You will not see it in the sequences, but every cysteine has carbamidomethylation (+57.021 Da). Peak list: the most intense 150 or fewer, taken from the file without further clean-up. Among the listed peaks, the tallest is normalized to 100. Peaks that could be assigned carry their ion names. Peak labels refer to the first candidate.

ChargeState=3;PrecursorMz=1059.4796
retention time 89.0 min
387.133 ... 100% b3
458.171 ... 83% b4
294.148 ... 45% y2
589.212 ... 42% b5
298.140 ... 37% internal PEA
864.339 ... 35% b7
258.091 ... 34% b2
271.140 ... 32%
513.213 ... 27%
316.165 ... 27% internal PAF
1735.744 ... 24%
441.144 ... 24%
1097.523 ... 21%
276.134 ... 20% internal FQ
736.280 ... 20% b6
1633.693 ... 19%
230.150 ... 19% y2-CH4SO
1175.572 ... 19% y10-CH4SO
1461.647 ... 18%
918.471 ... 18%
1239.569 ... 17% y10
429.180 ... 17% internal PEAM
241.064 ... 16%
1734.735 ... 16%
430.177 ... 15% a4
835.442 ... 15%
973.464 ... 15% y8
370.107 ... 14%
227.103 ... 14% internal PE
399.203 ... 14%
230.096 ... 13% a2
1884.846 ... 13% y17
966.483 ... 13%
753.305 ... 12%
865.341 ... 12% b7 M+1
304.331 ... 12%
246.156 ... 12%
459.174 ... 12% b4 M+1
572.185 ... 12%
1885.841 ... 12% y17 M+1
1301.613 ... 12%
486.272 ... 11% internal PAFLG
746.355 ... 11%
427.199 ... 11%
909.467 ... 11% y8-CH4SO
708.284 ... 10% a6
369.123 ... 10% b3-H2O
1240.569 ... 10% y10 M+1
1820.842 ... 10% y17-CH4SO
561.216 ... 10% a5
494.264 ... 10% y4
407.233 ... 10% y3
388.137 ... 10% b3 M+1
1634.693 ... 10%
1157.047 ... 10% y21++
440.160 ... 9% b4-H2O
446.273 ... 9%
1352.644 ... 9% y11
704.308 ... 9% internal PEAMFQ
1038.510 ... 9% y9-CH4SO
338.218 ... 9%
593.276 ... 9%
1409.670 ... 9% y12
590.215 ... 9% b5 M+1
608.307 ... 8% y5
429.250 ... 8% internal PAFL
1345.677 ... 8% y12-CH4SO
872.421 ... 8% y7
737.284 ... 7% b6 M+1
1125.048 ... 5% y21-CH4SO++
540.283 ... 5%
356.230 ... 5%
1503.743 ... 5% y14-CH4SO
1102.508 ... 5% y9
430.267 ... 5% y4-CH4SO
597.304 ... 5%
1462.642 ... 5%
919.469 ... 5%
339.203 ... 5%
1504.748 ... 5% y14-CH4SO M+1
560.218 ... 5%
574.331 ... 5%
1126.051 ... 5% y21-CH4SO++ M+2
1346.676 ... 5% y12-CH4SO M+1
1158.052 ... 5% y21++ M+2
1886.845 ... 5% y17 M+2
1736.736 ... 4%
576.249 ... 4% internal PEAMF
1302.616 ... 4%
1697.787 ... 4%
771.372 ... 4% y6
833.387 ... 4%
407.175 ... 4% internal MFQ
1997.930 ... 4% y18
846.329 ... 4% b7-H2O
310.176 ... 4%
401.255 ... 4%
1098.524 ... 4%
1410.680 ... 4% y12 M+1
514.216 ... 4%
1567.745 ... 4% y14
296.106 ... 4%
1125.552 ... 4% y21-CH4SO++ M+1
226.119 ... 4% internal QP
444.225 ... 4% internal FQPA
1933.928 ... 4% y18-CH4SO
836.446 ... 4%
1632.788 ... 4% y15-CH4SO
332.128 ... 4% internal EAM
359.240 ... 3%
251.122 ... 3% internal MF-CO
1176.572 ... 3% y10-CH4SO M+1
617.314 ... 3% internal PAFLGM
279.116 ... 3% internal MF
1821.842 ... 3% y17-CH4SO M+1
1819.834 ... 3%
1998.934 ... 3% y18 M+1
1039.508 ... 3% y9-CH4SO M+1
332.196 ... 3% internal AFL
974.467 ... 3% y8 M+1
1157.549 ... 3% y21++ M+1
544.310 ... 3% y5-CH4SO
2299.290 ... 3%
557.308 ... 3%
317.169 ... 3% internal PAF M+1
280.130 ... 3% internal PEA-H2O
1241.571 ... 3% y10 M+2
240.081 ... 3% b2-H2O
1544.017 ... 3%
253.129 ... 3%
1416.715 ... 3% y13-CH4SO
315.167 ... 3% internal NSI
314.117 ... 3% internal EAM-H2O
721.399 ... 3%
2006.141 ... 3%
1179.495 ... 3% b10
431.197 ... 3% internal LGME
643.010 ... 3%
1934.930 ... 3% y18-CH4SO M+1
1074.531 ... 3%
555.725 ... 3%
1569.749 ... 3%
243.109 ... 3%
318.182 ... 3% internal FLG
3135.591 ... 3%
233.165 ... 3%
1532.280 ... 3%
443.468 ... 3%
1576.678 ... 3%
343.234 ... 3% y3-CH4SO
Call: CPEAMFQPAFLGMESAGIHETTYNSIM(+15.99)K
Confidence: 99%
Modified residues: oxidation on M27
Molecular formula: C138H210N34O44S4
Precursor error: +1.5 ppm
Cleavages seen: 20 of 27
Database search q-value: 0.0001
Residues the ladder does not order: C1-P2, P8-F10, G12-E14, S15-A16, M27-K28

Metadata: Peptides were produced with trypsin as the protease. Data acquired on Q Exactive.